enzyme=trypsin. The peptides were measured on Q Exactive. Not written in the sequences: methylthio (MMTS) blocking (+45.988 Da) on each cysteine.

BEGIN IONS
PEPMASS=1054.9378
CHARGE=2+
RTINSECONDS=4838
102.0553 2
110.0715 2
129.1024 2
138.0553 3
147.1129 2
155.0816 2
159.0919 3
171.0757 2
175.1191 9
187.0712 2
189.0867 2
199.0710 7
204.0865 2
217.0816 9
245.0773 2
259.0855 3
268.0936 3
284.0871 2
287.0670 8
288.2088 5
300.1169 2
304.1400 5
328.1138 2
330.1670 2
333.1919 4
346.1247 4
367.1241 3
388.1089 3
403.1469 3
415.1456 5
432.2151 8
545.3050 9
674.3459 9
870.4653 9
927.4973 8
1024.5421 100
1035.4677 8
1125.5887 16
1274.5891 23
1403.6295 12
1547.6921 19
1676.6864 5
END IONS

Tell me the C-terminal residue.
R, that is, arginine.

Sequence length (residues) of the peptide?
19 residues.

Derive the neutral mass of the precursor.
The expression (m/z − 1.00728) × 2 evaluates to 2107.861 Da.

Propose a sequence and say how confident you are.
DTSEEGSECTPGPVELQER, 90%; DTESEGSECTPGPVELQER, 5%

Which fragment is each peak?
mz,ion
175.1191,y1
432.2151,y3
545.3050,y4
674.3459,y5
870.4653,y7
927.4973,y8
1024.5421,y9
1125.5887,y10
1274.5891,y11
1403.6295,y12
1547.6921,y14
217.0816,b2
199.0710,b2-H2O
415.1456,b4-H2O
189.0867,a2
155.0816,int PG
187.0712,int EG
328.1138,int SEE-H2O
346.1247,int SEE
403.1469,int SEEG
102.0553,imm E

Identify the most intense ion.
The peak at m/z 1024.5421 is y9: the last 9 residues (PGPVELQER), charge 1+.

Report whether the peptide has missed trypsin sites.
Zero missed sites.

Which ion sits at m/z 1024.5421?
Identity of m/z 1024.5421: y9 - the last 9 residues (PGPVELQER), charge 1+.

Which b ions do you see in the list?
b2.